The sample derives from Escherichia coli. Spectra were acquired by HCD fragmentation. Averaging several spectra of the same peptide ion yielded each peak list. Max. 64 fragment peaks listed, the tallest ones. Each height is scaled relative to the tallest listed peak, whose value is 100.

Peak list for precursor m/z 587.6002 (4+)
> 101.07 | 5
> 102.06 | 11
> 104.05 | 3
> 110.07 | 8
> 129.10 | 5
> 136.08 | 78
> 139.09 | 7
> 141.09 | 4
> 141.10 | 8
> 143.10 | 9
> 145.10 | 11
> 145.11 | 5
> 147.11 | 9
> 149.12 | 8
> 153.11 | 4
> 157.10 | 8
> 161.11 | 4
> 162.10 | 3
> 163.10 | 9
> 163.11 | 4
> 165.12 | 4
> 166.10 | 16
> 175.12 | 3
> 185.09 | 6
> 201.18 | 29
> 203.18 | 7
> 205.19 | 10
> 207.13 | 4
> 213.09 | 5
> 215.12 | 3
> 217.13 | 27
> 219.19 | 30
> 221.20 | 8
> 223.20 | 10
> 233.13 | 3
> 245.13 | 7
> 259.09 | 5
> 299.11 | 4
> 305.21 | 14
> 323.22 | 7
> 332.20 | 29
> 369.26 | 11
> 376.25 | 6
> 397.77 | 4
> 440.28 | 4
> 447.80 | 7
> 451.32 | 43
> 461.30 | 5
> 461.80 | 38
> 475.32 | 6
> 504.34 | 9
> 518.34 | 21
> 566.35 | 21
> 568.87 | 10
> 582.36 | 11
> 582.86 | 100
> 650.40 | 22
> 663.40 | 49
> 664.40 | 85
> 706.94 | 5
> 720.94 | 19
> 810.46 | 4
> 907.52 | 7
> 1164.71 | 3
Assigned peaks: 101.07 imm(Q); 102.06 imm(E); 136.08 imm(Y); 185.09 internal-PD-CO; 213.09 internal-PD; 217.13 internal-PF-CO; 245.13 internal-PF; 305.21 whole tag; 332.20 y3++; 369.26 b1++; 397.77 b2++; 451.32 y1+; 461.80 b3++; 518.34 b4++; 566.35 y2+; 582.86 b5++; 663.40 y3+; 664.40 b6++; 720.94 b7++; 810.46 y4+; 907.52 y5+; 1164.71 b5+
Sequence: [+304.2054]-K[+304.2054]GQIEYIPFPDK[+304.2054]
Posterior probability: 99%
Matched intensity: 63%; Cleavages seen: 11 of 11; From protein: ADP-L-glycero-D-manno-heptose-6-epimerase (hldD, P67910); Position in protein: 256-267; Organism: Escherichia coli